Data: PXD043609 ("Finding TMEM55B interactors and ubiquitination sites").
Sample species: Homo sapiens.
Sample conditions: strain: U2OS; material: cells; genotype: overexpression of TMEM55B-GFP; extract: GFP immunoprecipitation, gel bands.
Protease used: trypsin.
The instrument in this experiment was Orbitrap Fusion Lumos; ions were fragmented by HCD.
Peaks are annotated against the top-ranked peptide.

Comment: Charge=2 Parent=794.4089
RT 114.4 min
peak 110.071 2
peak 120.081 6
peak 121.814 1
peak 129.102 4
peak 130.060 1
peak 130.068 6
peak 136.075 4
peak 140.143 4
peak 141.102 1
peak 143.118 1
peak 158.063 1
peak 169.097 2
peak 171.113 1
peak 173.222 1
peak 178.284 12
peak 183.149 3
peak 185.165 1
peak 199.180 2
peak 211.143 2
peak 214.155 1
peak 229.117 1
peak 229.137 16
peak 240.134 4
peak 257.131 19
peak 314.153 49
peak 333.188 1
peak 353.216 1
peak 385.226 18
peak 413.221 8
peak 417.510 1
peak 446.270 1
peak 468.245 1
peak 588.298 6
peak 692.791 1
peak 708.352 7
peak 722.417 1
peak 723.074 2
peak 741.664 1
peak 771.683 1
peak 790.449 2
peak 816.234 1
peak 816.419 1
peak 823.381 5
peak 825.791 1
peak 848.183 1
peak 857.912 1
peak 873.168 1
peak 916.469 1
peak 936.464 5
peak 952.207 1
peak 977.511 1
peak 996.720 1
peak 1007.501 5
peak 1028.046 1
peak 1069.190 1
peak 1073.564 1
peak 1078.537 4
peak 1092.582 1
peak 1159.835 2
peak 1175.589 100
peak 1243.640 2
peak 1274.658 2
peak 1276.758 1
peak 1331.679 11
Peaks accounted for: a1 at 130.07 | internal-PA-28 at 141.10 | b1 at 158.06 | internal-PA at 169.10 | internal-LD at 229.12 | a2 at 229.14 | internal-PAA at 240.13 | b2 at 257.13 | b3 at 314.15 | y3 at 333.19 | internal-VGVP at 353.22 | a4 at 385.23 | b4 at 413.22 | y4 at 446.27 | internal-PAALD at 468.25 | y11^2 at 588.30 | y6 at 708.35 | y7 at 823.38 | y8 at 936.46 | y9 at 1007.50 | y10 at 1078.54 | y11 at 1175.59 | y12 at 1274.66 | y13 at 1331.68
Peptide matches: {"[+26.0157]-MVGVPAALDMMLTGR": "90%"}
Calculated mass: 1586.7983 Da
Precursor error: +3.1 ppm
Backbone bonds with an ion: 11 of 14